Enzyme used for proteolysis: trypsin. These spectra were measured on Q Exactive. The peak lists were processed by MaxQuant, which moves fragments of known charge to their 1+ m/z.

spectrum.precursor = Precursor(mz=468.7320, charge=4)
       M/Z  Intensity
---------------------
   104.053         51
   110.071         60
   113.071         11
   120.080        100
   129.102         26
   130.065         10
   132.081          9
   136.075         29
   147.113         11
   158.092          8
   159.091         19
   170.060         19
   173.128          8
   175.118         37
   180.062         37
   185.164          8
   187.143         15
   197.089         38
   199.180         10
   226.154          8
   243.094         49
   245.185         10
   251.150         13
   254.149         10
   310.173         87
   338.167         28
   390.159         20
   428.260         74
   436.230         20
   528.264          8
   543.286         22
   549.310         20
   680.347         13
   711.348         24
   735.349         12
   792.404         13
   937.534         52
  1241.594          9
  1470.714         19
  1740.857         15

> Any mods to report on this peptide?
No, none to report.

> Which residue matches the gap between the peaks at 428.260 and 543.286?
They sit 115.026 apart, and that matches aspartate (D) (residue mass 115.027).

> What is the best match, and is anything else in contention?
MGTLIDRFEEHDGPVR - very high

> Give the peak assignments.
imm M 104.05, imm H 110.07, imm F 120.08, y1-NH3+ 158.09, y1+ 175.12, internal-GPV 254.15, y4+ 428.26, y13+++ 528.26, y5+ 543.29, y6+ 680.35, y12++ 735.35, y10+ 1241.59, y15+ 1740.86

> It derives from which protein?
Coatomer subunit alpha (DASC09_006760, A0AAV5QF46, Saccharomycopsis crataegensis), residues 43 to 58.